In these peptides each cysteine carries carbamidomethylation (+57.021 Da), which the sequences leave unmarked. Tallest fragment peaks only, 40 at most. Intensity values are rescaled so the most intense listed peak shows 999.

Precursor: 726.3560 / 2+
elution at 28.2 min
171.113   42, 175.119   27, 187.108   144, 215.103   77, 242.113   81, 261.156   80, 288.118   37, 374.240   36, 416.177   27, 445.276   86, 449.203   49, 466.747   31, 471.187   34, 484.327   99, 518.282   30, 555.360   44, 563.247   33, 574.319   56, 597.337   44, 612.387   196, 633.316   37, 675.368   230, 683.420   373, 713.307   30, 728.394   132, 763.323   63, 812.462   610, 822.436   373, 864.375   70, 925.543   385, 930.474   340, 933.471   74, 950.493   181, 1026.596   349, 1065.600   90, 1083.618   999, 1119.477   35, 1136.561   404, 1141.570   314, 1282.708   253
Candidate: DVTGEQFTEAINK
Estimated confidence: high
Elemental formula: C62H98N16O24
Theoretical neutral mass: 1450.6940 Da
Precursor error: +2.4 ppm
Explained intensity: 29%
Cleavages seen: 9 of 12
Organism: Chlamydomonas reinhardtii
Precursor neutral mass: 1450.697 Da
Stretches of unproven order: D1-V2, G4-E5, N12-K13
Peak identities: a2 at 187.108, b2 at 215.103, y2 at 261.156, internal TGE at 288.118, y3 at 374.240, internal TGEQ at 416.177, y4 at 445.276, internal FTEA at 449.203, y8-H2O++ at 466.747, y5 at 574.319, y6 at 675.368, y7 at 822.436, y8-NH3 at 933.471, y8 at 950.493, y10 at 1136.561

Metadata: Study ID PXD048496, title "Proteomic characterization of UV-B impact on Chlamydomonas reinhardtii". The origin of the sample is Chlamydomonas reinhardtii. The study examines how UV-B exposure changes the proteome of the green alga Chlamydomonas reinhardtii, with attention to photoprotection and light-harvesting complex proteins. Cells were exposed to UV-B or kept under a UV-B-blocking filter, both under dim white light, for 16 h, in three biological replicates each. Protein cleavage by trypsin. What were the spectra measured on? Q Exactive HF.